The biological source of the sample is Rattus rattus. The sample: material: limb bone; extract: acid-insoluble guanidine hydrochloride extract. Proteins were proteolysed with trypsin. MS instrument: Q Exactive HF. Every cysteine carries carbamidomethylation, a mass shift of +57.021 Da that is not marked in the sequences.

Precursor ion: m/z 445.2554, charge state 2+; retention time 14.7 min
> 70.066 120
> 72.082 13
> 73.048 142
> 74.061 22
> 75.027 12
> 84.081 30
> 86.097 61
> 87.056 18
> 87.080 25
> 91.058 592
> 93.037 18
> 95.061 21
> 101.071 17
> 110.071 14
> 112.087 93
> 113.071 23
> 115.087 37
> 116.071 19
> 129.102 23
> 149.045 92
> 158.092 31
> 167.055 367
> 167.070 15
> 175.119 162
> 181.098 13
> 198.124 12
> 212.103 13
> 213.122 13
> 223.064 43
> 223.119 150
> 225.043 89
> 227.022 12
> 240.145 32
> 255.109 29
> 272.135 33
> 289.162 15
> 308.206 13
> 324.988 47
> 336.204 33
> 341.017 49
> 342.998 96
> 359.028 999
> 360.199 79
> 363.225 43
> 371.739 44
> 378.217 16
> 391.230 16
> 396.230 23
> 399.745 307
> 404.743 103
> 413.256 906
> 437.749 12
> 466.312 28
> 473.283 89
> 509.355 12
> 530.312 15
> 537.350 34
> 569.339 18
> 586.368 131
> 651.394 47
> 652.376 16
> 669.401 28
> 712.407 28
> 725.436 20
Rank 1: M[Oxidation]RLLANR
Confidence in the match: 90%
Modifications: oxidation on M1
Matched intensity: 33%
Cleavages seen: 6 of 6
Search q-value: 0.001
Source protein: Collagen alpha-2(I) chain (Col1a2, P02466)
Residues: 1263-1269
Explained peaks: 175.119 -> y1, 289.162 -> y2, 360.199 -> y3, 473.283 -> y4, 586.368 -> y5, 371.739 -> y6(2+), 530.312 -> b4, 158.092 -> y1-NH3, 272.135 -> y2-NH3, 569.339 -> y5-NH3, 725.436 -> y6-NH3, 363.225 -> y6-NH3(2+), 240.145 -> b2-CH4SO, 466.312 -> b4-CH4SO, 537.350 -> b5-CH4SO, 651.394 -> b6-CH4SO, 413.256 -> precursor-CH4SO(2+), 86.097 -> imm L/I, 87.056 -> imm N, 112.087 -> imm R-NH3